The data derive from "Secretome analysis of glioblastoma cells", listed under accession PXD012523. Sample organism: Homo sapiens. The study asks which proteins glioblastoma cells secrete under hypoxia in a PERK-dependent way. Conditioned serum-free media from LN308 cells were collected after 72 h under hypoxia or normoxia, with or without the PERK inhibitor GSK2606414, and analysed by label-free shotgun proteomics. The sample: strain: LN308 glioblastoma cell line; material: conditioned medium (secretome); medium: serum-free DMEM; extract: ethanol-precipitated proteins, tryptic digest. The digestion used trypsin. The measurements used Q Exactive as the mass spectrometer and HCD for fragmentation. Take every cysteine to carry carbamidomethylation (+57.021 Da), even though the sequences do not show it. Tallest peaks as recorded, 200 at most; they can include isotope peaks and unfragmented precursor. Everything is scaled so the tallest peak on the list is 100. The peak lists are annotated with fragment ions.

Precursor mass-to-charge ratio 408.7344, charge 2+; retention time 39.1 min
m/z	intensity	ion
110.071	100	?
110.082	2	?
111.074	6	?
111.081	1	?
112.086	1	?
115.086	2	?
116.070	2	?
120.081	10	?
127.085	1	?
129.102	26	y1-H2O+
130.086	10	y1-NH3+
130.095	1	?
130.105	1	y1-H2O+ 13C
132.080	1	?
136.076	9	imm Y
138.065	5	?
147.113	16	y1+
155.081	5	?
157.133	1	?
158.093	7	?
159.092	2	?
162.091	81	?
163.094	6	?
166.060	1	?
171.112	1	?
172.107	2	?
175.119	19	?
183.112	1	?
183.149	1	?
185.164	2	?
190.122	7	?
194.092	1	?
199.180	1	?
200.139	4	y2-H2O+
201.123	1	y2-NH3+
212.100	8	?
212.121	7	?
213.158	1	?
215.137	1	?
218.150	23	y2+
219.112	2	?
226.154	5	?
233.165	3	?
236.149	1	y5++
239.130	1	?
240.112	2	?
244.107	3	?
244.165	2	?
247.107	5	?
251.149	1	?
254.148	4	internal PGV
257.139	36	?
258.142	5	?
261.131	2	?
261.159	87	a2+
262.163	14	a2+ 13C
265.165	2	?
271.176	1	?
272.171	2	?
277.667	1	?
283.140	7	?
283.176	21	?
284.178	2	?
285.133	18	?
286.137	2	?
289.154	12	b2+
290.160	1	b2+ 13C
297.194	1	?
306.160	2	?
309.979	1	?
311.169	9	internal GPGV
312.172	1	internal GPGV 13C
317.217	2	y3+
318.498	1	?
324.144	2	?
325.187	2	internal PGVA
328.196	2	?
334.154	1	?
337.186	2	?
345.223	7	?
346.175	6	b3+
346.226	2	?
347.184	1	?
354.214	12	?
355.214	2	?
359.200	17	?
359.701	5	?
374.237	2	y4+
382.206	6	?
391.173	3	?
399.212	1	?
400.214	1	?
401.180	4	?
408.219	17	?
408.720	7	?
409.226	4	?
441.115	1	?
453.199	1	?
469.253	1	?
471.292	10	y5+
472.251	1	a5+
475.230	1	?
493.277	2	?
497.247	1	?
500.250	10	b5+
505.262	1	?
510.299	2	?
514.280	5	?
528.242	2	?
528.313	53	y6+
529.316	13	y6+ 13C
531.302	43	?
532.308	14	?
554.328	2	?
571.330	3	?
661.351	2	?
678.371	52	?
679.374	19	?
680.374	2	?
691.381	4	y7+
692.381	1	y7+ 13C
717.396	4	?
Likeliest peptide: (+26)-VYGPGVAK
How sure: favoured
Also possible: n/a